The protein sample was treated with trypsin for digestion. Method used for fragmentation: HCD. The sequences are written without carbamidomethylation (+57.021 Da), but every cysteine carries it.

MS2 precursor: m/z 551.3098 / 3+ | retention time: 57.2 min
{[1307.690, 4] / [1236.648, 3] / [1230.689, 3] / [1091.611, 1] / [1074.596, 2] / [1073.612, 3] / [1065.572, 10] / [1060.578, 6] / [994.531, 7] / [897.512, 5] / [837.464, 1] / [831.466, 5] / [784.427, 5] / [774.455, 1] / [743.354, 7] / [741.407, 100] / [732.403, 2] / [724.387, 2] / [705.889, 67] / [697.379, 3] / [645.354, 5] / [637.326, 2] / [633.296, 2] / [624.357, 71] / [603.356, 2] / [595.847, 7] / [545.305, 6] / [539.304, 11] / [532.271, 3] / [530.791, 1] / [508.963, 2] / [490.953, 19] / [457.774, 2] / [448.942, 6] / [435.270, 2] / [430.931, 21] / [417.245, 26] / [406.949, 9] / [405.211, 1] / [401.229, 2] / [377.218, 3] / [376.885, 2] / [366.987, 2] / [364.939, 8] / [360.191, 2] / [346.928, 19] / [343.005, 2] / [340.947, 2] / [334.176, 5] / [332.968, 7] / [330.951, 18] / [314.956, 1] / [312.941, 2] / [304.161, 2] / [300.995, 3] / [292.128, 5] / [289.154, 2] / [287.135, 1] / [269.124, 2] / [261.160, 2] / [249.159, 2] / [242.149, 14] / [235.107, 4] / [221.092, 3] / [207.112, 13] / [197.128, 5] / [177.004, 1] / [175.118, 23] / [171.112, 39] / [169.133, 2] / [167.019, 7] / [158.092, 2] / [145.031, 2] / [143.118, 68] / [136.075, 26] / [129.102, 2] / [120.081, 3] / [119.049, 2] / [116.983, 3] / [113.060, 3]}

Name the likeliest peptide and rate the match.
#1 GLAYGLYLRIDLER - 0.99

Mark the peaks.
136.075: Y immonium | 143.118: a(2) | 158.092: y(1)-NH3 | 171.112: b(2) | 175.118: y(1) | 207.112: AY-CO internal | 221.092: YG internal | 235.107: AY internal | 242.149: b(3) | 287.135: y(2)-NH3 | 292.128: AYG internal | 304.161: y(2) | 334.176: YGL internal | 377.218: a(4) | 401.229: y(6) 2+ | 405.211: b(4) | 417.245: y(3) | 457.774: y(7) 2+ | 530.791: y(8)-NH3 2+ | 532.271: y(4) | 539.304: y(8) 2+ | 545.305: parent-H2O 3+ | 595.847: y(9) 2+ | 624.357: y(10) 2+ | 645.354: y(5) | 697.379: y(11)-NH3 2+ | 705.889: y(11) 2+ | 732.403: y(12)-H2O 2+ | 741.407: y(12) 2+ | 784.427: y(6)-NH3 | 897.512: y(7)-NH3 | 1060.578: y(8)-NH3 | 1230.689: y(10)-NH3

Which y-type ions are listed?
y1, y2, y3, y4, y5, y6, y7, y8, y9, y10, y11 and y12.

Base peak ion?
The identity of the m/z 741.407 peak is y(12) 2+: the last 12 residues (AYGLYLRIDLER), charge 2+.

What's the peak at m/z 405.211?
m/z 405.211 is identified as b(4), representing the first 4 residues (GLAY), charge 1+.